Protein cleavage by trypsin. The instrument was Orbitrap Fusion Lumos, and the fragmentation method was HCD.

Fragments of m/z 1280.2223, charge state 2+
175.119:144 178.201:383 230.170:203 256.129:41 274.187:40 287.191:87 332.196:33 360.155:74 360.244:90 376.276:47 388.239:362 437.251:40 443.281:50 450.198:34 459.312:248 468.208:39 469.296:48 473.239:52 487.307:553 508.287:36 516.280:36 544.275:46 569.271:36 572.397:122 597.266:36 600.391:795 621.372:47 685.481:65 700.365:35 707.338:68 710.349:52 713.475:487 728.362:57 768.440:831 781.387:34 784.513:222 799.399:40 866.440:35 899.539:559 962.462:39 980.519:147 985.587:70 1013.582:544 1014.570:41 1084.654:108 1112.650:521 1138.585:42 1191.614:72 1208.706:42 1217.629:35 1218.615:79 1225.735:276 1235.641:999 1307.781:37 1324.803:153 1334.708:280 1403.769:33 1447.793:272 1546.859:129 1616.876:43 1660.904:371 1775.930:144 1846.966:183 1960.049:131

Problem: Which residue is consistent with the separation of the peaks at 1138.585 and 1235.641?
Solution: Subtraction gives 97.056, which matches the residue mass of proline (P) (97.053).

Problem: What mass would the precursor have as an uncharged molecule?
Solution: Result 2558.430 Da; calc: (m/z − 1.00728) × 2.

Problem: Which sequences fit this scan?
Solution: [TMT6plex]-GTVLLADNVIVPGTPDFLAYVR [confident, 99%]

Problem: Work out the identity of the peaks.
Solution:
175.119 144 y1
178.201 383 unknown
230.170 203 intact tag
256.129 41 int(PGT)
274.187 40 y2
287.191 87 b1
332.196 33 int(FLA)
360.155 74 int(PDF)
360.244 90 a2
376.276 47 unknown
388.239 362 b2
437.251 40 y3
443.281 50 unknown
450.198 34 unknown
459.312 248 a3
468.208 39 int(PGTPD)
469.296 48 b3-H2O
473.239 52 int(PDFL)
487.307 553 b3
508.287 36 y4
516.280 36 unknown
544.275 46 int(PDFLA)
569.271 36 unknown
572.397 122 a4
597.266 36 unknown
600.391 795 b4
621.372 47 y5
685.481 65 a5
700.365 35 unknown
707.338 68 int(PDFLAY)
710.349 52 unknown
713.475 487 b5
728.362 57 unknown
768.440 831 y6
781.387 34 unknown
784.513 222 b6
799.399 40 unknown
866.440 35 y7-NH3
899.539 559 b7
962.462 39 unknown
980.519 147 y8
985.587 70 a8
1013.582 544 b8
1014.570 41 unknown
1084.654 108 a9
1112.650 521 b9
1138.585 42 y10
1191.614 72 unknown
1208.706 42 b10-NH3
1217.629 35 y11-H2O
1218.615 79 y11-NH3
1225.735 276 b10
1235.641 999 y11
1307.781 37 b11-NH3
1324.803 153 b11
1334.708 280 y12
1403.769 33 unknown
1447.793 272 y13
1546.859 129 y14
1616.876 43 unknown
1660.904 371 y15
1775.930 144 y16
1846.966 183 y17
1960.049 131 y18